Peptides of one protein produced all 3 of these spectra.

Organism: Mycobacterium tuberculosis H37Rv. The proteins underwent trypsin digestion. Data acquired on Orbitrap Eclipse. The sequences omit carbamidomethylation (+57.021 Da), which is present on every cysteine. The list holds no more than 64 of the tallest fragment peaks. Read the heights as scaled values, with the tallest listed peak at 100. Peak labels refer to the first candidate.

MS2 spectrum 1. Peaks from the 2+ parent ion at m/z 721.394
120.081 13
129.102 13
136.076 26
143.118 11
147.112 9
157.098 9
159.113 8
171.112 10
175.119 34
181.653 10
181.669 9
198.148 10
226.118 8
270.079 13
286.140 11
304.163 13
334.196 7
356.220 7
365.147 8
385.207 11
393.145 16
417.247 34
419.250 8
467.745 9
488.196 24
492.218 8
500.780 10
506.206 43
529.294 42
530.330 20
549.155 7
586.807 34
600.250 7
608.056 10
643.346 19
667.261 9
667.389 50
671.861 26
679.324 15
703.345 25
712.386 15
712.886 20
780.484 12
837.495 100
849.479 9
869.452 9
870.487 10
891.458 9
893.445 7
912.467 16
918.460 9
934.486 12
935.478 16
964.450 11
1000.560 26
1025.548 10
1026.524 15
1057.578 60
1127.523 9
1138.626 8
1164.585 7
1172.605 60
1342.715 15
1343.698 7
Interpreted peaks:
* 175.119 = y1 +R
* 304.163 = y2 +E
* 417.247 = y3 +I
* 530.330 = y4 +I
* 667.389 = y5 +H
* 837.495 = y7 +GL
* 419.250 = y7^2+
* 1000.560 = y8 +Y
* 500.780 = y8^2+
* 1057.578 = y9 +G
* 529.294 = y9^2+
* 1172.605 = y10 +D
* 586.807 = y10^2+
* 643.346 = y11^2+ +L
* 1342.715 = y12 +G
* 671.861 = y12^2+
* 157.098 = b2 +VG
* 385.207 = b4 +LD
* 912.467 = b9
* 1025.548 = b10 +I
* 1138.626 = b11 +I
* 129.102 = a2
* 712.386 = p-18^2+
* 712.886 = p-17^2+
* 143.118 = internal-GL-28
* 171.112 = internal-GL
* 286.140 = internal-GLD
* 356.220 = internal-IIE
* 136.076 = immonium Y
Call: VGLDGYGLHIIER
Est. probability: 0.99

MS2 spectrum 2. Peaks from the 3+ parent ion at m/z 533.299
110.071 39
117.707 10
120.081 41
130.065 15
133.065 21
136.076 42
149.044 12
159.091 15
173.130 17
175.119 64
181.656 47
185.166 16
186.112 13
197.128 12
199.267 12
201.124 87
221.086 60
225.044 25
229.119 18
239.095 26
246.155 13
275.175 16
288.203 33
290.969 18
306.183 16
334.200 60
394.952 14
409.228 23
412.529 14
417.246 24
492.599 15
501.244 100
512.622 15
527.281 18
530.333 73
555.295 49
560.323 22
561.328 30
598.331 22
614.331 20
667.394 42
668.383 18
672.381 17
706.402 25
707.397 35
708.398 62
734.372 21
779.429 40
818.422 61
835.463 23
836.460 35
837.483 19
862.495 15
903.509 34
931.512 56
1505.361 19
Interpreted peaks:
* 175.119 = y1 +R
* 417.246 = y3 +IE
* 530.333 = y4 +I
* 667.394 = y5 +H
* 334.200 = y5^2+
* 837.483 = y7 +GL
* 598.331 = b6
* 818.422 = b8 +YG
* 931.512 = b9 +L
* 120.081 = b2-17^2+
* 903.509 = a9
* 110.071 = immonium H
* 136.076 = immonium Y
Call: RVGLDGYGLHIIER
Est. probability: 0.99

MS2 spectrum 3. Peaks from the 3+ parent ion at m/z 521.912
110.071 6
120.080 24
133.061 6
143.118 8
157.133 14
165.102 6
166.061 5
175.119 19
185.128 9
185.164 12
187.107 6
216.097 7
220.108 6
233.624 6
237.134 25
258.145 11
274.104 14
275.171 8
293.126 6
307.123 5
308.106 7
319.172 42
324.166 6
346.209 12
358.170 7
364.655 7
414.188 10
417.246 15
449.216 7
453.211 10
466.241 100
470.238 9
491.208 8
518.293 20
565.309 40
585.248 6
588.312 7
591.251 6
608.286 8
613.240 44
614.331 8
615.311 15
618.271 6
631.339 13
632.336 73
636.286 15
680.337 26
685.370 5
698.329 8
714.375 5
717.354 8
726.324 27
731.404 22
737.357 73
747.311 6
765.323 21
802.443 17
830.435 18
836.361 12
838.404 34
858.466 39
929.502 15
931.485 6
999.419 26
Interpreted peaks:
* 175.119 = y1 +R
* 319.172 = y3 +GS
* 466.241 = y4 +F
* 233.624 = y4^2+
* 565.309 = y5 +V
* 680.337 = y6 +D
* 737.357 = y7 +G
* 838.404 = y8 +T
* 237.134 = b2 +VH
* 324.166 = b3 +S
* 453.211 = b4 +E
* 613.240 = b5 +C
* 307.123 = b5^2+
* 726.324 = b6 +L
* 414.188 = b7^2+ +T
* 999.419 = b9 +GD
* 449.216 = y4-17
* 491.208 = b9-18^2+
* 585.248 = a5
* 698.329 = a6
* 274.104 = internal-TGD
* 110.071 = immonium H
* 120.080 = immonium F
Call: VHSECLTGDVFGSR
Est. probability: 0.99

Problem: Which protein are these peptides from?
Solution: Riboflavin biosynthesis protein RibBA (ribBA, P9WHF1).

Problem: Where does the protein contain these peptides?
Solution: VHSECLTGDVFGSR (260-273), RVGLDGYGLHIIER (366-379), VGLDGYGLHIIER (367-379).

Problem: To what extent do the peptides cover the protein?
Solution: Covered residues: 28/425 (7%).